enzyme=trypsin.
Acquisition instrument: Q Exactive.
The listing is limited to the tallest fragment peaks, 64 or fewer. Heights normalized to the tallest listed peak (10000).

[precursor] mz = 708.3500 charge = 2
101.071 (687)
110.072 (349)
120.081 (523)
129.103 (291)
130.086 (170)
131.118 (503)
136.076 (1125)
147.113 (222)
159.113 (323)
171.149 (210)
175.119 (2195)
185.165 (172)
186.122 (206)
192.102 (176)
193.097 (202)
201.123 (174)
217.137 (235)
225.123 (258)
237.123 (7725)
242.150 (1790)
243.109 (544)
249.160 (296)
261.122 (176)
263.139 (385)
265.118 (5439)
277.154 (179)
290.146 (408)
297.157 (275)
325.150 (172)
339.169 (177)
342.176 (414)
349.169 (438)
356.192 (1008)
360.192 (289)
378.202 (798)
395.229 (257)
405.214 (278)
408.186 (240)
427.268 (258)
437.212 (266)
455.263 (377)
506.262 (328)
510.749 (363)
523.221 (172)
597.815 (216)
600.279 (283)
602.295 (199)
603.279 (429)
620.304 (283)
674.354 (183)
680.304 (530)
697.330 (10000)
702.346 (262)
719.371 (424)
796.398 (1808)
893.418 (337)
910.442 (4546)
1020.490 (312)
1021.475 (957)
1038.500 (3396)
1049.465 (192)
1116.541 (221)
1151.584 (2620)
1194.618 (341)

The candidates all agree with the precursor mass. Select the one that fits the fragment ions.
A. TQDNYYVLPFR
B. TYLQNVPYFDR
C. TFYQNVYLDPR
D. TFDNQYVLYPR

Which one? B, TYLQNVPYFDR.

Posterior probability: 99%
What each peak is: 697.33: y5, 237.12: a2, 265.12: b2, 910.44: y7, 1038.50: y8, 1151.58: y9, 175.12: y1, 796.40: y6, 242.15: internal LQ, 136.08: imm Y, 356.19: internal LQN, 1021.48: y8-17, 378.20: b3, 101.07: imm Q, 243.11: internal QN, 680.30: y5-17, 120.08: imm F, 349.17: y5^2+, 603.28: b5-17, 719.37: b6, 342.18: internal QNV, 290.15: y2, 455.26: internal LQNV, 510.75: y8-18^2+, 893.42: y7-17, 506.26: b4, 1020.49: y8-18, 249.16: internal YL-28, 360.19: b3-18, 620.30: b5, 600.28: y4, 405.21: internal YLQ, 437.21: y3, 702.35: b6-17, 602.30: b5-18, 277.15: internal YL, 261.12: internal PY, 523.22: internal PYFD